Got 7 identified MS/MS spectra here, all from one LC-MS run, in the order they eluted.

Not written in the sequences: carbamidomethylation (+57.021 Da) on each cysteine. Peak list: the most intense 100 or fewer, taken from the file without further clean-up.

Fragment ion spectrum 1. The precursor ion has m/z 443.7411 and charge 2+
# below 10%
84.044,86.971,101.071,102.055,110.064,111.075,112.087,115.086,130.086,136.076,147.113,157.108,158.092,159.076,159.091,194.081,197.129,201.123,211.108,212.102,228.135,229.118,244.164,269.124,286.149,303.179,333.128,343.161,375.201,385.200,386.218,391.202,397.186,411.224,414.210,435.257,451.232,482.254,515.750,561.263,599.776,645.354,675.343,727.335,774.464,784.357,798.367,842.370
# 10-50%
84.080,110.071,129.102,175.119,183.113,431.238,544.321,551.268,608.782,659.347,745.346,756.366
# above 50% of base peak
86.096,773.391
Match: INDLQQR [very high, 99%]
Species: Toxoplasma gondii | Order not fixed by the main ion series: none
Annotation:
mz,ion
84.044,imm Q-NH3
86.096,imm L/I
101.071,imm Q
112.087,imm R-NH3
157.108,y1-H2O
158.092,y1-NH3
175.119,y1
201.123,int DL-CO
211.108,b2-NH3
228.135,b2
229.118,int DL
286.149,y2-NH3
303.179,y2
343.161,b3
414.210,y3-NH3
431.238,y3
544.321,y4
659.347,y5
756.366,y6-NH3
773.391,y6

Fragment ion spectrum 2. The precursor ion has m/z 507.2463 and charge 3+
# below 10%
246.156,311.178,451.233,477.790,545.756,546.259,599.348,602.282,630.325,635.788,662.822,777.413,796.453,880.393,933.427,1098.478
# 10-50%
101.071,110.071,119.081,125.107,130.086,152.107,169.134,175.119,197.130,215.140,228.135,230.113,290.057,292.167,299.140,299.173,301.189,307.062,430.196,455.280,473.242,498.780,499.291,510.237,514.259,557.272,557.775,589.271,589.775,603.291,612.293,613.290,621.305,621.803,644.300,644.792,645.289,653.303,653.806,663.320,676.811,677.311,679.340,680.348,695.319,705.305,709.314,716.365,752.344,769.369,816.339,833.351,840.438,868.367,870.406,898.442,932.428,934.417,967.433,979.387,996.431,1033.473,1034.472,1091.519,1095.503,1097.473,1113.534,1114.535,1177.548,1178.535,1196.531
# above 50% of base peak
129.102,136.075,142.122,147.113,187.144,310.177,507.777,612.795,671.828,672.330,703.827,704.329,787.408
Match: LTQSAM[+15.9949]RNEYYK [very high, 99%]
Order not fixed by the main ion series: M6-N8
Annotation:
mz,ion
101.071,imm Q
129.102,y1-H2O
130.086,y1-NH3
136.075,imm Y
147.113,y1
187.144,a2
197.130,b2-H2O
215.140,b2
292.167,y2-H2O
310.177,y2
311.178,y2 isotope
473.242,y3
510.237,y7++
545.756,y8++
546.259,y8++ isotope
557.272,y9-CH4SO++
557.775,y9-CH4SO++ isotope
589.271,y9++
589.775,y9++ isotope
602.282,y4
621.305,y10-CH4SO++
621.803,y10-CH4SO++ isotope
644.300,y10-H2O++
644.792,y10-NH3++
645.289,y10-NH3++ isotope
653.303,y10++
653.806,y10++ isotope
671.828,y11-CH4SO++
672.330,y11-CH4SO++ isotope
695.319,y11-NH3++
703.827,y11++
704.329,y11++ isotope
1113.534,y9-CH4SO
1114.535,y9-CH4SO isotope
1177.548,y9

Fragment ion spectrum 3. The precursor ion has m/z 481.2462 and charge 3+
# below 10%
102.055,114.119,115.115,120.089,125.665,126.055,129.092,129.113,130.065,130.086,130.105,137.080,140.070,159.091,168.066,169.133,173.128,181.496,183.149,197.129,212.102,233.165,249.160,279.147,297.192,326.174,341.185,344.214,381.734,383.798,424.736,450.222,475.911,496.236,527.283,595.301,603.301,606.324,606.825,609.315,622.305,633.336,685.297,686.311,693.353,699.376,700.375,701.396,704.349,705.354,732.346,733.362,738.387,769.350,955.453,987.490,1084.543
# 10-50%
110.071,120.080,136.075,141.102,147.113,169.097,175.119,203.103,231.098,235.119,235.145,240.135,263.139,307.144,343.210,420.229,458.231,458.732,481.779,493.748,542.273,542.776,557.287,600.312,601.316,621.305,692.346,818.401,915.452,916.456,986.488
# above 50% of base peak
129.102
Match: TEKPAPNFHLCK [very high, 99%]
Order not fixed by the main ion series: T1-E2
Annotation:
mz,ion
102.055,imm E
110.071,imm H
120.080,imm F
129.102,y1-H2O
130.086,y1-NH3
147.113,y1
203.103,a2
231.098,b2
279.147,y4++
297.192,int KPA
307.144,y2
341.185,b3-H2O
420.229,y3
458.231,y7++
458.732,y7++ isotope
493.748,y8++
527.283,b5
542.273,y9++
542.776,y9++ isotope
557.287,y4
606.324,y10++
606.825,y10++ isotope
609.315,int PNFHL
704.349,y5
738.387,b7
769.350,int PNFHLC
818.401,y6
915.452,y7
916.456,y7 isotope
986.488,y8
987.490,y8 isotope

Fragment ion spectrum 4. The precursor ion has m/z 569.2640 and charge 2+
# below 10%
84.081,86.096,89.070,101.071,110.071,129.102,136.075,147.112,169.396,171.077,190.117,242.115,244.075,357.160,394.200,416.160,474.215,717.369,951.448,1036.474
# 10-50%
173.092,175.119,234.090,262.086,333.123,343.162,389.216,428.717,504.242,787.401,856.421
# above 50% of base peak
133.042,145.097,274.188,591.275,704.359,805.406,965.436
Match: TACTLSDDVR [very high, 99%]
Species: Toxoplasma gondii | Order not fixed by the main ion series: none
Annotation:
mz,ion
86.096,imm L/I
133.042,imm C(cam)
145.097,a2
173.092,b2
175.119,y1
234.090,int CT-CO
244.075,int CT-H2O
262.086,int CT
274.188,y2
333.123,b3
389.216,y3
394.200,y7-H2O++
416.160,b4-H2O
474.215,y8-H2O++
504.242,y4
591.275,y5
704.359,y6
787.401,y7-H2O
805.406,y7
965.436,y8
1036.474,y9

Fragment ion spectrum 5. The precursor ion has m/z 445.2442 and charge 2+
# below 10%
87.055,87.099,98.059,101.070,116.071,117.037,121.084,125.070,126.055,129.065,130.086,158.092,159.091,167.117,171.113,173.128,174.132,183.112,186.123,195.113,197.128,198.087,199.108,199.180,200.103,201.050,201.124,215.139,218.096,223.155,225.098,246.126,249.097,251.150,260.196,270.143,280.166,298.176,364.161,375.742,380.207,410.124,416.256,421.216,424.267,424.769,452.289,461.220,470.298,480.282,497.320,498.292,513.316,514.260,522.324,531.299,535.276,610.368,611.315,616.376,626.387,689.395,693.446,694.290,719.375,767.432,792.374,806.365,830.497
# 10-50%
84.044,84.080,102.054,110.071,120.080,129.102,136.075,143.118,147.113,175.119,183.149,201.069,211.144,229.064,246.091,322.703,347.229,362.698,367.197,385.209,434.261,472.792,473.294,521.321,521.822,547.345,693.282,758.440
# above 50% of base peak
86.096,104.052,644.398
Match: MNPLSSLK [very high, 99%]
Species: Toxoplasma gondii | Order not fixed by the main ion series: none
Annotation:
mz,ion
84.080,imm K-NH3
86.096,imm L/I
87.055,imm N
87.099,imm L/I isotope
104.052,imm M
129.102,y1-H2O
130.086,y1-NH3
147.113,y1
173.128,int LS-CO
183.112,int LS-H2O
183.149,int PL-CO
201.124,int LS
211.144,int PL
218.096,a2
229.064,b2-NH3
246.091,b2
260.196,y2
280.166,int PLS-H2O
298.176,int PLS
322.703,y6++
347.229,y3
385.209,int PLSS
434.261,y4
498.292,int PLSSL
547.345,y5
626.387,y6-H2O
644.398,y6
758.440,y7

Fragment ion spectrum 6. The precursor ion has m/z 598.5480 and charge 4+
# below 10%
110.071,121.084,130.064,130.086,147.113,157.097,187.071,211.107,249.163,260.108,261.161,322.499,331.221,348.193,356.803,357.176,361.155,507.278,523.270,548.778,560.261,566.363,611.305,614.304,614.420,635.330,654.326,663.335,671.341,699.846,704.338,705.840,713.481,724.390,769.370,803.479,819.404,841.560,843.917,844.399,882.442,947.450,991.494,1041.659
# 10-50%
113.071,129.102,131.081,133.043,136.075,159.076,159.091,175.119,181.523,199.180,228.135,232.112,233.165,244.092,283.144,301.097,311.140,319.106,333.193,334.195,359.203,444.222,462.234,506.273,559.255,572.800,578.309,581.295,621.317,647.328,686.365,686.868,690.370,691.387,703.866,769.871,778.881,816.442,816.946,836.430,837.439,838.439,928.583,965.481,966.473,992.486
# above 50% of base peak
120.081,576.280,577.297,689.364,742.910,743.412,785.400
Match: GTCVTLHLKEDATEFLNEWK [very high, 99%]
Species: Toxoplasma gondii | Order not fixed by the main ion series: G1-T2, V4-H7, K9-A12
Annotation:
mz,ion
110.071,imm H
120.081,imm F
121.084,imm F isotope
129.102,y1-H2O
130.086,y1-NH3
131.081,a2
133.043,imm C(cam)
147.113,y1
159.076,b2
159.091,imm W
301.097,b3-H2O
319.106,b3
333.193,y2
334.195,y2 isotope
357.176,int LNE
361.155,int TCV
444.222,y3-H2O
462.234,y3
559.255,y4-NH3
560.261,y4-NH3 isotope
576.280,y4
614.304,b6-H2O
654.326,b12-H2O++
663.335,b12++
671.341,y5-H2O
689.364,y5
690.370,y5 isotope
769.370,b7
769.871,b14-NH3++
819.404,y6-NH3
836.430,y6
837.439,y6 isotope
838.439,y6 2nd isotope
882.442,b8
947.450,y7-H2O
965.481,y7

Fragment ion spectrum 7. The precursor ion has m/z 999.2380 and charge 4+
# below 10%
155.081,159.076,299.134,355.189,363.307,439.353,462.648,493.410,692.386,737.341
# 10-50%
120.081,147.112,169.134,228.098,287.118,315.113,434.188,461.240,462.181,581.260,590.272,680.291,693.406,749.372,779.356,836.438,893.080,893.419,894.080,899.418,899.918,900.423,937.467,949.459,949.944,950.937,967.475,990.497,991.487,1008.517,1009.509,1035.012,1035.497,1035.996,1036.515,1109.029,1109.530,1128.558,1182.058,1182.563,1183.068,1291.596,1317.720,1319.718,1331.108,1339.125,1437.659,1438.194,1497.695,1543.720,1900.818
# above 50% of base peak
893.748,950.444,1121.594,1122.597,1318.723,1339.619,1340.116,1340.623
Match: SASAPSVHVTALPVPGCFFAVTGEDSQTTIYRGEGAGEK [high, 90%]
Species: Toxoplasma gondii | Order not fixed by the main ion series: S1-A2, S3-V9, P13-V14, P15-C17, A20-V21, G23-G33, G35-E38
Annotation:
mz,ion
120.081,imm F
147.112,y1
159.076,b2
228.098,b3-H2O
299.134,b4-H2O
315.113,int PGC
461.240,y5
462.181,int PGCF
590.272,y6
680.291,int PGCFFA
836.438,b9
893.080,y25+++
893.419,y25+++ isotope
893.748,y25+++ 2nd isotope
894.080,y25+++ 3rd isotope
899.418,y17++
899.918,y17++ isotope
900.423,y17++ 2nd isotope
937.467,b10
949.944,y18++
950.444,y18++ isotope
950.937,y18++ 2nd isotope
990.497,b11-H2O
1008.517,b11
1035.012,y20++
1121.594,b12
1122.597,b12 isotope
1182.058,y22++
1182.563,y22++ isotope
1183.068,y22++ 2nd isotope
1317.720,b14
1318.723,b14 isotope
1319.718,b14 2nd isotope
1339.125,y25++
1339.619,y25++ isotope
1340.116,y25++ 2nd isotope
1340.623,y25++ 3rd isotope

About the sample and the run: The origin of the sample is Toxoplasma gondii ME49. Sample details: strain: ME49; extract: in-gel tryptic digest. Enzymatic digestion was performed using trypsin. Instrument of acquisition: Orbitrap Eclipse.